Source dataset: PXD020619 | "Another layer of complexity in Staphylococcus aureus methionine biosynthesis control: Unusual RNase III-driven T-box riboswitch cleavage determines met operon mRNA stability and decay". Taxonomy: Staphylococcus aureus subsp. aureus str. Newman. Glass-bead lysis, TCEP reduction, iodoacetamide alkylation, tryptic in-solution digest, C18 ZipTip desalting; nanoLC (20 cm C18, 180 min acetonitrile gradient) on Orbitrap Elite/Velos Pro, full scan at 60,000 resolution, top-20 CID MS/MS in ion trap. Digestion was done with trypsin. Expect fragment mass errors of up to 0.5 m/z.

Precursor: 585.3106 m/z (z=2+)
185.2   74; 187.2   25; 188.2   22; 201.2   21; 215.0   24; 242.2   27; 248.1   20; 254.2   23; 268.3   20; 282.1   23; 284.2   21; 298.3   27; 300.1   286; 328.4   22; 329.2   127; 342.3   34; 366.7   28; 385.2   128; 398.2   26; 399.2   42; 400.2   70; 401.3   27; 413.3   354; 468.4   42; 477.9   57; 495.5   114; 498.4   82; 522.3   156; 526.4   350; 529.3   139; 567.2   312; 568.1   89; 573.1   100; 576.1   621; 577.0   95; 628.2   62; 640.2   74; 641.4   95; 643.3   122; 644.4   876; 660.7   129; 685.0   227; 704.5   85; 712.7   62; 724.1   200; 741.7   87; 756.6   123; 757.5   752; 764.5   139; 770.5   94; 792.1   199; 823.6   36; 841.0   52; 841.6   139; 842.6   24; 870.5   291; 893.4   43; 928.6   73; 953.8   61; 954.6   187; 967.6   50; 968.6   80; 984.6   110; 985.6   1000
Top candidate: AIDLIDEASSK(+8) (99%)
Modifications: a heavy SILAC label on K11 | Calculated mass: 1168.6067 Da | Precursor error: -0.0 ppm | Source protein: ATP-dependent Clp protease ATP-binding subunit ClpC (clpC, Q99W78) | Residues: 391-401 | Protein's organism: Staphylococcus aureus
Ions assigned: 185.2: b2, 242.2: y2, 282.1: b3-H2O, 300.1: b3, 329.2: y3, 385.2: a4, 400.2: y4, 413.3: b4, 498.4: a5, 526.4: b5, 529.3: y5, 576.1: precursor-H2O²⁺, 641.4: b6, 644.4: y6, 757.5: y7, 770.5: b7, 823.6: b8-H2O, 841.6: b8, 842.6: b8 iso1, 870.5: y8, 928.6: b9, 967.6: y9-H2O, 985.6: y9